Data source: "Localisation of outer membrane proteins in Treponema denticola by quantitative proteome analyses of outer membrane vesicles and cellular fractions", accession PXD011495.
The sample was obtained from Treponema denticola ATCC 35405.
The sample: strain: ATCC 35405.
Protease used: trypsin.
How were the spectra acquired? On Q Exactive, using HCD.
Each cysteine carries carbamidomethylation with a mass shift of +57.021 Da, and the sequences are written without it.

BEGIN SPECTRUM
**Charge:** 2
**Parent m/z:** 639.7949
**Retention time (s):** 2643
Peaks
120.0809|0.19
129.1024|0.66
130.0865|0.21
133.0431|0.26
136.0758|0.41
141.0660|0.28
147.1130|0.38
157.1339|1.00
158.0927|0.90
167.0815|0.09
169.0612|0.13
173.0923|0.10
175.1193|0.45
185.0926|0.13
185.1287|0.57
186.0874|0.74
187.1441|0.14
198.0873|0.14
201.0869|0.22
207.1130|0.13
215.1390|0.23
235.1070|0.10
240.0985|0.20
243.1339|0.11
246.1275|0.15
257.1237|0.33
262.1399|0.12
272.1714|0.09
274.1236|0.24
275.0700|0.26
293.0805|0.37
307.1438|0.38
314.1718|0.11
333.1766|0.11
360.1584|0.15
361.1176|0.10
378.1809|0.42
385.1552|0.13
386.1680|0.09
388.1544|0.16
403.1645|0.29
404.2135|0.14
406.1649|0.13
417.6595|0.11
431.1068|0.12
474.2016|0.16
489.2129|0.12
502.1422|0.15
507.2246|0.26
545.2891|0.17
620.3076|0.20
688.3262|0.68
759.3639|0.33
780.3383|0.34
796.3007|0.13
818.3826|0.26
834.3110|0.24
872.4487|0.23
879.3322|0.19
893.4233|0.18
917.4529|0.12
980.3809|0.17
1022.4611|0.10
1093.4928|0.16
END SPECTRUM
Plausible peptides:
1) NAAEICLEACK (0.99)
PTMs: only the fixed ones
Elemental formula: C51H87N15O19S2
Monoisotopic mass: 1277.5744 Da
Backbone bonds with an ion: 9 of 10
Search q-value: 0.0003
Protein: 2-dehydro-3-deoxy-phosphogluconate aldolase (TDE_0157, Q73RD2)
Protein positions: 393-403
Organism: Treponema denticola
Precursor neutral mass: 1277.575 Da
Residues the ladder does not order: N1-A2
Ions assigned:
129.1024  y1-H2O
130.0865  y1-NH3
133.0431  immonium C(cam)
147.1130  y1
158.0927  a2
169.0612  b2-NH3
186.0874  b2
240.0985  b3-NH3
257.1237  b3
307.1438  y2
314.1718  int AEI
361.1176  int EAC
378.1809  y3
385.1552  int EIC-H2O
386.1680  b4
403.1645  int EIC
474.2016  int AEIC
489.2129  y4-H2O
507.2246  y4
620.3076  y5
780.3383  y6
893.4233  y7
1022.4611  y8
1093.4928  y9